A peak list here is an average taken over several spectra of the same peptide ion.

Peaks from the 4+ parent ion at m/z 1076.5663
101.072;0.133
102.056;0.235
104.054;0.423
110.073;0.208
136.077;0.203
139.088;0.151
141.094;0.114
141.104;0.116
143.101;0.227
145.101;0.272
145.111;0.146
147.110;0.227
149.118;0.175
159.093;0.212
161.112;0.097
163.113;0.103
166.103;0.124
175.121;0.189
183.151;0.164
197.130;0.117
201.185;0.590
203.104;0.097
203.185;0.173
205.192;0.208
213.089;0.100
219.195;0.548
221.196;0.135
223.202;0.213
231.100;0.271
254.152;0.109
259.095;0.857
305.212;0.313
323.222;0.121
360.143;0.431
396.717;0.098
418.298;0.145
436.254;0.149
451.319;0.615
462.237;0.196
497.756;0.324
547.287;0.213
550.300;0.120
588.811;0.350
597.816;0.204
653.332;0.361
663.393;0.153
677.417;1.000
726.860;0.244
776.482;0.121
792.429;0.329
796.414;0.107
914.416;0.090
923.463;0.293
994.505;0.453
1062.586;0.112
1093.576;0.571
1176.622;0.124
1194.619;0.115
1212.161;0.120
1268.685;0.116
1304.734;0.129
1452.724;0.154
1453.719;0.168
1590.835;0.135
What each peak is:
451.319 → y1 +K[+304.2054]
677.417 → y3 +PE
776.482 → y4 +V
1590.835 → y10
1062.586 → y12^2 +TK[+304.2054]
1176.622 → y14^2 +VE
1212.161 → y15^2 +A
1268.685 → y16^2 +I
436.254 → b1 +[+304.2054]-M
550.300 → b2 +N
663.393 → b3 +L
792.429 → b4 +E
923.463 → b5 +M
994.505 → b6 +A
1093.576 → b7 +V
1194.619 → b8 +T
1452.724 → b10 +EE
360.143 → internal TEE
102.056 → imm. E
104.054 → imm. M
110.073 → imm. H
305.212 → intact tag
1453.719 → b10 iso1
Proposed peptide: [+304.2054]-MNLEMAVTEEMLAIAVETK[+304.2054]PHFC[+57.0215]C[+57.0215]LVPEK[+304.2054], probability 0.99
PTMs: an iTRAQ 8-plex tag on the N-terminus, an iTRAQ 8-plex tag on K19, carbamidomethylation on C23, carbamidomethylation on C24 and an iTRAQ 8-plex tag on K29 | Calculated mass: 4302.2363 Da | Intensity explained: 43% | Cleavages seen: 17 of 28 | Organism: Escherichia coli

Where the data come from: Sample organism: Escherichia coli. Note that fragmentation was by HCD.